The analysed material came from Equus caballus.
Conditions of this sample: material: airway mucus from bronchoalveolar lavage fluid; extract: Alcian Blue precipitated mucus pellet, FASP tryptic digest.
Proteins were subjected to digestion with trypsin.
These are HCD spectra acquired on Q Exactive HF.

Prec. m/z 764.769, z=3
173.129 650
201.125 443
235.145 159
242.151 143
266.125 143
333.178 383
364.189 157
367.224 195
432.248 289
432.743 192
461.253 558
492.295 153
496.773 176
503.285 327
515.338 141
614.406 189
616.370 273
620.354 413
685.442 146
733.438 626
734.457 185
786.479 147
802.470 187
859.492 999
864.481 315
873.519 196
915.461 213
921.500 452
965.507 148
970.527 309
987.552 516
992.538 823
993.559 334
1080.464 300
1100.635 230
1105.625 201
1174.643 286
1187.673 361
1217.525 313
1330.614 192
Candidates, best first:
1. HQILQLMGALSLQGSVLAVGEK (confident, 99%)
Mods: none
Formula: C101H174N28O30S
Calculated mass: 2291.2671 Da
Share of listed intensity explained: 77%
Bonds covered: 16 of 21
Protein match: Pulmonary surfactant-associated protein A (SFTPA1, F7AUX9)
Protein positions: 133-154
Taxon: Equus caballus
Order not fixed by the main ion series: H1-Q2, S15-V16, G20-K22
Peak identities: 333.18 [y3] | 432.25 [y4] | 503.29 [y5] | 616.37 [y6] | 802.47 [y8] | 859.49 [y9] | 987.55 [y10] | 1100.64 [y11] | 1187.67 [y12] | 266.13 [b2] | 492.30 [b4] | 620.35 [b5] | 733.44 [b6] | 367.22 [b6^2] | 864.48 [b7] | 432.74 [b7^2] | 921.50 [b8] | 461.25 [b8^2] | 992.54 [b9] | 496.77 [b9^2] | 1105.63 [b10] | 970.53 [y10-NH3] | 1174.64 [b11-H2O] | 173.13 [int LS-CO] | 201.13 [int LS] | 242.15 [int QI]